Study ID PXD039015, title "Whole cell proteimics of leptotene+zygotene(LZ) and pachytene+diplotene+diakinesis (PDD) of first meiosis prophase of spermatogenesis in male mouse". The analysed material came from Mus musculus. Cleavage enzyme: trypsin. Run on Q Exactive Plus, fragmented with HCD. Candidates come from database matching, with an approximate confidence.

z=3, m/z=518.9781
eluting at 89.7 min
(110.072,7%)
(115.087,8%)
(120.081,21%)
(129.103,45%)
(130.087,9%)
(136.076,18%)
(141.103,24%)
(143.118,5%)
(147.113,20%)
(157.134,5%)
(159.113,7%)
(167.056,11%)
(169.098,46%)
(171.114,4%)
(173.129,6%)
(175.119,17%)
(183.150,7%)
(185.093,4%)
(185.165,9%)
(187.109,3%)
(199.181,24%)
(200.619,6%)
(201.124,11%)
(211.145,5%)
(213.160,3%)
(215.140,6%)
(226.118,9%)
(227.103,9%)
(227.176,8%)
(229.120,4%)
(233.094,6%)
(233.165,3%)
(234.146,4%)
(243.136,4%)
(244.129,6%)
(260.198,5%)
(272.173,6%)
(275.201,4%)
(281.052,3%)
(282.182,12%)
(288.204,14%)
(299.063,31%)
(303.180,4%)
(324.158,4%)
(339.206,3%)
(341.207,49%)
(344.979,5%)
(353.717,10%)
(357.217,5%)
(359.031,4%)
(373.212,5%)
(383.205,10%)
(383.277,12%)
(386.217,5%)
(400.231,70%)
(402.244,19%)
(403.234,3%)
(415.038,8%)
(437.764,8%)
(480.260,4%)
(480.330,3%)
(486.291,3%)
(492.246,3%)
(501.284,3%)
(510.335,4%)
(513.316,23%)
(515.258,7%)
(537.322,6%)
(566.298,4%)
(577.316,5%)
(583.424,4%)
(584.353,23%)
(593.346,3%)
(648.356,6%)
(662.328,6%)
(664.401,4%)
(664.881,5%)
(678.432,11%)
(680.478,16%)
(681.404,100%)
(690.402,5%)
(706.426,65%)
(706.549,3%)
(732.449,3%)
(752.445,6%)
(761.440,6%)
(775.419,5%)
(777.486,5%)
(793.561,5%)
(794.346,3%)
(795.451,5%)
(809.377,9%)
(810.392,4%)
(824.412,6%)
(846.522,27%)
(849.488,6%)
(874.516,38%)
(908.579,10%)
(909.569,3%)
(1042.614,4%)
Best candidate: LLRPPEPAPALPGAR 99%
Theoretical neutral mass: 1553.9042 Da; Error: +5.3 ppm; Cleavages seen: 11 of 14; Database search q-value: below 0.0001; Residues the ladder does not order: P5-E6, G13-A14
Peaks accounted for: 141.103 (int. PA-CO), 169.098 (int. PA), 175.119 (y1), 183.150 (int. LP-CO), 199.181 (a2), 200.619 (y4^2), 211.145 (int. LP), 226.118 (int. PGA), 227.103 (int. PE), 227.176 (b2), 282.182 (int. PAL), 303.180 (y3), 324.158 (int. PPE), 339.206 (int. ALPG), 341.207 (y7^2), 353.717 (b6^2), 383.205 (y4-NH3), 383.277 (b3), 400.231 (y4), 402.244 (b7^2), 437.764 (b8^2), 480.260 (int. RPPE), 480.330 (b4), 486.291 (b9^2), 492.246 (int. PPEPA), 513.316 (y5), 584.353 (y6), 664.881 (y13^2), 678.432 (a6), 681.404 (y7), 706.426 (b6), 752.445 (y8), 846.522 (a8), 874.516 (b8), 1042.614 (b10)